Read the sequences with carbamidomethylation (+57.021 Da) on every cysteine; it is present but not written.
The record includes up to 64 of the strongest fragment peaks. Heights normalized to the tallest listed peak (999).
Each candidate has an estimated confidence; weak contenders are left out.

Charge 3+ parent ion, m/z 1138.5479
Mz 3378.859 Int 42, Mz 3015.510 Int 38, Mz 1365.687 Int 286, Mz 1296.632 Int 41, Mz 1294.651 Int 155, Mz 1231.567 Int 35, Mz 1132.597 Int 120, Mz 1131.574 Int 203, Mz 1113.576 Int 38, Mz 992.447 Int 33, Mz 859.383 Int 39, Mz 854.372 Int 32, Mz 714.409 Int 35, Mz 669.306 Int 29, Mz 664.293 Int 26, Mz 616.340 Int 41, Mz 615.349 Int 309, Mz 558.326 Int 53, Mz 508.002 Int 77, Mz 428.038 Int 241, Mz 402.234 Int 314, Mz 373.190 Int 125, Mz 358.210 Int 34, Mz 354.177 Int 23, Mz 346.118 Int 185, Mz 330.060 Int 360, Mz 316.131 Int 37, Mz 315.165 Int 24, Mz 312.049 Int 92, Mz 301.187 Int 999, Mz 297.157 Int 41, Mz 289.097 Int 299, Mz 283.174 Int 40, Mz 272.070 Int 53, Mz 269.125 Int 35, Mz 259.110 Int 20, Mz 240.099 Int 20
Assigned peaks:
301.19 → y3 +PGK
402.23 → y4 +T
558.33 → y6 +GV
615.35 → y7 +G
714.41 → y8 +V
1131.57 → y12
1294.65 → y13 +Y
1365.69 → y14 +A
373.19 → b3 +VIC
283.17 → y3-H2O
1113.58 → y12-H2O
289.10 → internal CQ
315.17 → internal GGVT
346.12 → internal CQG
Suggested sequence: VICQGFTGSQGTFHSEQAIAYGTQMVGGVTPGK
Assignment confidence: 90%
Not ruled out: -
Modifications: only the fixed ones; Error: +1.1 ppm; Explained intensity: 67%; Precursor neutral mass: 3412.622 Da

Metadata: The protein sample was treated with trypsin for digestion.